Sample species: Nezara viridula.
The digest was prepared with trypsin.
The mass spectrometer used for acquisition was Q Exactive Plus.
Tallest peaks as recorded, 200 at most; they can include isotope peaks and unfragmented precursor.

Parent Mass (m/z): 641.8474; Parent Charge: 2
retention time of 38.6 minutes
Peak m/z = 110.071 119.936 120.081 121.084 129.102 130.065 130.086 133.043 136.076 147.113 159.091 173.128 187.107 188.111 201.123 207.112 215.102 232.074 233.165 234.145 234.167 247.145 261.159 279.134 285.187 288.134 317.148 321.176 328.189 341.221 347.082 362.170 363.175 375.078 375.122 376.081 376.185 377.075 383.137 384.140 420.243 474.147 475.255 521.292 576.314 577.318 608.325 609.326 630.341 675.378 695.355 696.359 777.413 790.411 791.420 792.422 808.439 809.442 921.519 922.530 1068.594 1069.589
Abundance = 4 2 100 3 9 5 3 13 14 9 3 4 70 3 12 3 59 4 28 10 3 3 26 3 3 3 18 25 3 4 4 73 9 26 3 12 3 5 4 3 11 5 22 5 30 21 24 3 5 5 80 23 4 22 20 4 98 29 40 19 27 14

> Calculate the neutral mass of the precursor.
The value is 1281.680 Da, the product of (m/z − 1.00728) and 2.

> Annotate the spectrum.
y1 +K at 147.11; y2 +S at 234.15; y3 +S at 321.18; y4 +V at 420.24; y5 +T at 521.29; y6 +S at 608.33; y7 +S at 695.36; y8 +L at 808.44; y9 +L at 921.52; y10 +F at 1068.59; b2 +DV at 215.10; b3 +F at 362.17; b4 +L at 475.26; b6 +LS at 675.38; y1-H2O at 129.10; y1-NH3 at 130.09; a2 at 187.11; internal-LS-CO at 173.13; internal-LS at 201.12; internal-FL-CO at 233.17; internal-VF at 247.15; internal-FL at 261.16; imm(F) at 120.08; imm(F) 13C at 121.08; a2 13C at 188.11; internal-FL-CO 13C at 234.17; b3 13C at 363.18; y6 13C at 609.33; y7 13C at 696.36; y8 13C at 809.44; y9 13C at 922.53; y10 13C at 1069.59

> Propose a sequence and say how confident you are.
DVFLLSSTVSSK, probability 99%